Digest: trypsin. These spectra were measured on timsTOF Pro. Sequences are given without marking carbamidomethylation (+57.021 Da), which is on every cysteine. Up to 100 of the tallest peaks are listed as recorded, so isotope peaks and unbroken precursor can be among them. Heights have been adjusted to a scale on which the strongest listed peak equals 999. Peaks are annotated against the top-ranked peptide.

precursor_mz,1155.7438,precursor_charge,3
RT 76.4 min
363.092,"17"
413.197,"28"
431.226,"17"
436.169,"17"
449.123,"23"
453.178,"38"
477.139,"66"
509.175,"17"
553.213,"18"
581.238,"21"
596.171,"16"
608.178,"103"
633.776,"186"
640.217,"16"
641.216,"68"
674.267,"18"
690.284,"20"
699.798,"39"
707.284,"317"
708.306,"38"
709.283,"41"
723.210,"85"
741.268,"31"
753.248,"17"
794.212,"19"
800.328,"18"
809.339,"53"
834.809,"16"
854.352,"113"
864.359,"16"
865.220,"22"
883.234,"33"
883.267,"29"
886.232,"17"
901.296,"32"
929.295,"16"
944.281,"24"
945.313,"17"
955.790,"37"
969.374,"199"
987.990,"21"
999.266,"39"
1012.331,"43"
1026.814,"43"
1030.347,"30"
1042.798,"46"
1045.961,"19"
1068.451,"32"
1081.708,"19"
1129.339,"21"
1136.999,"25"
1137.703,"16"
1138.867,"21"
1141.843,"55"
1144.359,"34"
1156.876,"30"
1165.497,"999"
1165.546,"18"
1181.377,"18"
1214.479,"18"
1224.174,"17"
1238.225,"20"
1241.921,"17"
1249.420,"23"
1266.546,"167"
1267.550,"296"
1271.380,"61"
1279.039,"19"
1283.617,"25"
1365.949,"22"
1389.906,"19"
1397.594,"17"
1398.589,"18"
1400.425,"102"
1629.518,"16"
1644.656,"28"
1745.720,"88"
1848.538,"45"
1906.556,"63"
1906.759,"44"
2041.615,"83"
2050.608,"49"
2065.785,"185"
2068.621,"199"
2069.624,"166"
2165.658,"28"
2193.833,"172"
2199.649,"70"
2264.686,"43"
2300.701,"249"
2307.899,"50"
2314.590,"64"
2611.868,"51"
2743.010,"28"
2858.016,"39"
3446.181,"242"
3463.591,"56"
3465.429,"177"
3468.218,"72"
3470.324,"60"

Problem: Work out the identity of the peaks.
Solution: 553.213 -> y(4), 707.284 -> y(6) +PG, 854.352 -> y(7) +F, 969.374 -> y(8) +D, 1068.451 -> y(9) +V, 1165.497 -> y(10) +P, 1266.546 -> y(11) +T, 633.776 -> y(11)++, 1397.594 -> y(12) +M, 809.339 -> y(14)++ +GY, 1745.720 -> y(15) +Q, 2065.785 -> y(17) +CC, 2307.899 -> y(19) +LE, 2743.010 -> y(22) +CDC, 2858.016 -> y(23) +D, 477.139 -> b(4), 608.178 -> b(5) +M, 723.210 -> b(6) +D, 883.234 -> b(7) +C, 1271.380 -> b(10) +DCL, 1400.425 -> b(11) +E, 1848.538 -> b(14) +CCQ, 2068.621 -> b(16) +GY, 2199.649 -> b(17) +M, 2300.701 -> b(18) +T, 2611.868 -> b(21) +PVD, 690.284 -> y(12)-H2O++, 800.328 -> y(14)-H2O++, 864.359 -> y(15)-H2O++, 865.220 -> b(7)-H2O, 2050.608 -> b(16)-H2O, 449.123 -> CCQ internal, 453.178 -> GYMT internal, 1398.589 -> y(12) M+1, 2069.624 -> b(16) M+1

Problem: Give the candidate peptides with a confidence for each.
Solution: NSDCMDCDCLECCQGYMTPVDFPGDCMK
Chance of being right: 0.99

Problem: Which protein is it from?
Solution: Beta-microseminoprotein-like (A0A674F0U1, Salmo trutta), residues 52 to 79.